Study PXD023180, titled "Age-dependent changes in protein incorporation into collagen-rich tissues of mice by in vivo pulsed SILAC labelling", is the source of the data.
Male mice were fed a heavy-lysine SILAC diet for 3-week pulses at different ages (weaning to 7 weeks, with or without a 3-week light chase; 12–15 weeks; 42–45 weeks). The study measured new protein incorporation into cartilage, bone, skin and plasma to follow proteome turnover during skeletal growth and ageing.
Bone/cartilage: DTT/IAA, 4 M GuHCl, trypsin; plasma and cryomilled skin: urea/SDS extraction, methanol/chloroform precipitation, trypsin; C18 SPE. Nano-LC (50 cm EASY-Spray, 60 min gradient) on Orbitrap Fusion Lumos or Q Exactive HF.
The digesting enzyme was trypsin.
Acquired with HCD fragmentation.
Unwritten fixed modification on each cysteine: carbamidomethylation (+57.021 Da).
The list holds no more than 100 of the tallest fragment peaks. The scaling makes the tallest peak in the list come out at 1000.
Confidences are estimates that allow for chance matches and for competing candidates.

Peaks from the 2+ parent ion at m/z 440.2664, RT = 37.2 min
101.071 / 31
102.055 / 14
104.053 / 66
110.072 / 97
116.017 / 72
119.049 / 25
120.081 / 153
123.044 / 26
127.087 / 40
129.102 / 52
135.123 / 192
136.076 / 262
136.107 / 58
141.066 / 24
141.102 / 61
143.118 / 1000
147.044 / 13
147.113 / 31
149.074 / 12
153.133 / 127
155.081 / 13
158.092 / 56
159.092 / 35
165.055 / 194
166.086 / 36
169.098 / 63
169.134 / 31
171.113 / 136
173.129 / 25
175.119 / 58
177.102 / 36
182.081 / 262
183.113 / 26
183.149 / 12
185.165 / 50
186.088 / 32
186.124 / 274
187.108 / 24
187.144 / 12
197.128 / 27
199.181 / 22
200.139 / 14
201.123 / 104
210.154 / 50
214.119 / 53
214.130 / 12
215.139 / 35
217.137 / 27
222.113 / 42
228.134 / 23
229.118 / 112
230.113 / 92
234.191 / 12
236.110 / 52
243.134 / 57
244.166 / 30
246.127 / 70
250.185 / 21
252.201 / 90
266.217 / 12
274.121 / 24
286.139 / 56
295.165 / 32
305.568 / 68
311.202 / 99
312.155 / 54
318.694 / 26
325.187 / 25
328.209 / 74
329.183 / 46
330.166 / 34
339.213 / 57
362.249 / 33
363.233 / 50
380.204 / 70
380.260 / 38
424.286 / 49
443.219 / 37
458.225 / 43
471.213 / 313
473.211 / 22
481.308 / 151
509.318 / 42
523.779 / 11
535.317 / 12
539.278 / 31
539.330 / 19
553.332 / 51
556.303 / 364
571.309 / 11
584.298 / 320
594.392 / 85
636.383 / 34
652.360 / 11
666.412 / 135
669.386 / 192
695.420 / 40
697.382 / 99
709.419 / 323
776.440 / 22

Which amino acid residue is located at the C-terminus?
K = lysine.

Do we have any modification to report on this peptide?
Reportable modification: yes; a heavy SILAC label on K8.

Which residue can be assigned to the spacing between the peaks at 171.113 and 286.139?
For a gap of 115.026, the match is aspartate (D), with residue mass 115.027.

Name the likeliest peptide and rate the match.
* GIDLTQVK(+6) (99%)

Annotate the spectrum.
143.118 a2 | 709.419 y6 | 135.123 y1-H2O | 481.308 y4 | 171.113 b2 | 153.133 y1 | 252.201 y2 | 594.392 y5 | 136.107 y1-NH3 | 286.139 b3 | 312.155 internal DLT-H2O | 363.233 y3-NH3 | 329.183 internal TQV | 458.225 internal DLTQ | 380.260 y3 | 330.166 internal DLT | 362.249 y3-H2O | 101.071 immonium Q | 234.191 y2-H2O

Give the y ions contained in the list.
y1, y2, y3, y4, y5 and y6.

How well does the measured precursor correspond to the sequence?
The calculated m/z is 440.2657, so the error is +1.6 ppm.

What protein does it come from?
Dihydrolipoyllysine-residue acetyltransferase component of pyruvate dehydrogenase complex, mitochondrial (Dlat, Q8BMF4), residues 364 to 371.